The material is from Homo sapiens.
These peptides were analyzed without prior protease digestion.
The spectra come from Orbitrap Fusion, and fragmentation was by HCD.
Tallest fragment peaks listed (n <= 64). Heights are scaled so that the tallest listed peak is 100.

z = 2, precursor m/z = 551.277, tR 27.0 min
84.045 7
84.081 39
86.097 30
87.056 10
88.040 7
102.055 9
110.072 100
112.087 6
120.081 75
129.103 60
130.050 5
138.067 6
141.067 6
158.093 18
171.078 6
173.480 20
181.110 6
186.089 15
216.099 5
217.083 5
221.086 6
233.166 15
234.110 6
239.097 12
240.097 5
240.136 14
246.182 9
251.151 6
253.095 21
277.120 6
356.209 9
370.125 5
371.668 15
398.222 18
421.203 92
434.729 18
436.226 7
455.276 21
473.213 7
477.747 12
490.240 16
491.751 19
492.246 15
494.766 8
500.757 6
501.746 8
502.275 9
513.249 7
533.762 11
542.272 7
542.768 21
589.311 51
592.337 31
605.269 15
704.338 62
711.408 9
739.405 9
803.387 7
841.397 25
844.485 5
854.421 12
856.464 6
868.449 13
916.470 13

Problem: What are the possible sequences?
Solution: NAIRHFENT, probability 0.99

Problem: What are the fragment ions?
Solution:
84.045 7 Imm-E-H2O
84.081 39 n/a
86.097 30 Imm-L/I
87.056 10 a1
88.040 7 n/a
102.055 9 y1-H2O
110.072 100 Imm-H
112.087 6 Imm-R-NH3
120.081 75 Imm-F
129.103 60 n/a
130.050 5 n/a
138.067 6 n/a
141.067 6 n/a
158.093 18 a2
171.078 6 n/a
173.480 20 n/a
181.110 6 n/a
186.089 15 b2
216.099 5 y2-H2O
217.083 5 y2-NH3
221.086 6 n/a
233.166 15 n/a
234.110 6 y2
239.097 12 n/a
240.097 5 n/a
240.136 14 n/a
246.182 9 n/a
251.151 6 n/a
253.095 21 n/a
277.120 6 n/a
356.209 9 n/a
370.125 5 n/a
371.668 15 n/a
398.222 18 n/a
421.203 92 n/a
434.729 18 b7^2
436.226 7 n/a
455.276 21 b4
473.213 7 n/a
477.747 12 n/a
490.240 16 n/a
491.751 19 b8^2
492.246 15 n/a
494.766 8 n/a
500.757 6 n/a
501.746 8 n/a
502.275 9 n/a
513.249 7 n/a
533.762 11 n/a
542.272 7 precursor-H2O^2
542.768 21 precursor-NH3^2
589.311 51 n/a
592.337 31 b5
605.269 15 n/a
704.338 62 n/a
711.408 9 a6
739.405 9 b6
803.387 7 y6
841.397 25 n/a
844.485 5 n/a
854.421 12 n/a
856.464 6 n/a
868.449 13 b7
916.470 13 y7

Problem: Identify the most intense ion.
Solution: That peak, m/z 110.072, is Imm-H: the immonium ion of histidine.

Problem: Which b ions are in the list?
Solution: b2, b4, b5, b6, b7 and b8.